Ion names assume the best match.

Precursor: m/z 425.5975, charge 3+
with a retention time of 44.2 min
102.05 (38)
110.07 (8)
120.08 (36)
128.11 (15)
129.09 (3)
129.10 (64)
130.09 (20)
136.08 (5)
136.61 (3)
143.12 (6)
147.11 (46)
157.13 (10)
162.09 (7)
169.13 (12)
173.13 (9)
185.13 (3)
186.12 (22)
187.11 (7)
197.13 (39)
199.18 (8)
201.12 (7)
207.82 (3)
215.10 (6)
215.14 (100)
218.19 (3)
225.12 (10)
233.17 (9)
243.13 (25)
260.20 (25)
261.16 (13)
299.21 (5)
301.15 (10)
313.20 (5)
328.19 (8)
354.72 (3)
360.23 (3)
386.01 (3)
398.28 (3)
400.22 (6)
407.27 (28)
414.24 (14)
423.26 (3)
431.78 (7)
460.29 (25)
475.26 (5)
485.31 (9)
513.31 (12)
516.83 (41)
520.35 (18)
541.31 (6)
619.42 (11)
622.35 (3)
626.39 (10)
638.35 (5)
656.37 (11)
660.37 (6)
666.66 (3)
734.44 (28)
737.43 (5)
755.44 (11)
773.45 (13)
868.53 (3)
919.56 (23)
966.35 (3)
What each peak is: 147.11: y1, 260.20: y2, 407.27: y3, 520.35: y4, 619.42: y5, 734.44: y6, 431.78: y7++, 919.56: y8, 460.29: y8++, 516.83: y9++, 243.13: b2, 656.37: b6, 755.44: b7, 868.53: b8, 129.10: y1-H2O, 130.09: y1-NH3, 423.26: y7-NH3++, 225.12: b2-H2O, 638.35: b6-H2O, 737.43: b7-H2O, 102.05: a1, 215.14: a2, 186.12: int. GK, 187.11: int. DV-CO, 215.10: int. DV, 233.17: int. LF-CO, 261.16: int. LF, 299.21: int. LGK, 301.15: int. GKD, 328.19: int. DVL, 360.23: int. VLF, 400.22: int. GKDV, 414.24: int. LGKD, 475.26: int. DVLF, 120.08: imm. F
Best hit: [Acetyl]-SLLGKDVLFLK - 99%
Molecular formula: C61H103N13O16 | Mass error: +4.8 ppm | Bonds covered: 9 of 10 | Precursor neutral mass: 1273.771 Da | Order not shown by the fragments: S1-L2

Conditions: Taxonomy: Homo sapiens. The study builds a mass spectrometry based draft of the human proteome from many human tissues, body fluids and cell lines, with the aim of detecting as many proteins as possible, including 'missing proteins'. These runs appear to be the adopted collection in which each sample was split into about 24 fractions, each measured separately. Protein cleavage by trypsin. Fragmentation technique: HCD.